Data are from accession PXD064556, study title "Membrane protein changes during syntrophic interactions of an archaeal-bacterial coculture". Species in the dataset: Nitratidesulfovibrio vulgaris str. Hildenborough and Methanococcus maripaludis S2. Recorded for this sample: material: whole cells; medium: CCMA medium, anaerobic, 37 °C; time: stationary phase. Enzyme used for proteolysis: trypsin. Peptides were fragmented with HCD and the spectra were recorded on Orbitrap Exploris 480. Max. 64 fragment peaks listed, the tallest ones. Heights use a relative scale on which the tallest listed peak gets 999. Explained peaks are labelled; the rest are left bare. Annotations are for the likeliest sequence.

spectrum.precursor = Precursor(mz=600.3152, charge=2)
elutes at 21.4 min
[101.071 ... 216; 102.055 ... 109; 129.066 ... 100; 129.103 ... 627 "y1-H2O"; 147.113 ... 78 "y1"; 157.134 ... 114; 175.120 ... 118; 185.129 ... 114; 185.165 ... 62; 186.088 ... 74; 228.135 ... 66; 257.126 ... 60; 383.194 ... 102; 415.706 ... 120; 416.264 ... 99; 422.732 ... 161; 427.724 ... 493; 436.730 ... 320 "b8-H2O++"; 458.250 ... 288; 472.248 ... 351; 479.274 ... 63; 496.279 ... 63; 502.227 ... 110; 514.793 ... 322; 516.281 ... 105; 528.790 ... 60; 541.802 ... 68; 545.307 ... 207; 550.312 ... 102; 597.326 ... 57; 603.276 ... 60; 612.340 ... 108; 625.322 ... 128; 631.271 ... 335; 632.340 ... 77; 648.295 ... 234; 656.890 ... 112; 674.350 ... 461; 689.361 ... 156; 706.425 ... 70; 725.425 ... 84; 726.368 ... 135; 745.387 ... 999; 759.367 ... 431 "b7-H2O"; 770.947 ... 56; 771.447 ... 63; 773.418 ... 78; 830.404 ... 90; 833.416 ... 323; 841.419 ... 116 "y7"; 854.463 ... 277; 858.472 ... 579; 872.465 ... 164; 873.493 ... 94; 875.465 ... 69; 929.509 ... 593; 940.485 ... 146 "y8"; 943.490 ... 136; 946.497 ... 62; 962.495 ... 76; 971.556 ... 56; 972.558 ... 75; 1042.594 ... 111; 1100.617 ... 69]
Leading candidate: MKVTAMDIYK 0.90
Modified residues: none
Elemental formula: C53H90N12O15S2
Theoretical neutral mass: 1198.6090 Da
Precursor mass error: +5.7 ppm
Cleavages seen: 3 of 9
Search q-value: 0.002
Organism: Methanococcus maripaludis
Order taken from the database: M1-K2, T4-Y9
Further peaks fit a co-eluting peptide: KTPGVEIEISGGGSGNGIK, 3+, precursor 600.66. Ions: b6 612.340, y7 632.340, y8 689.361, y10 833.416, b8 854.463, y11 946.497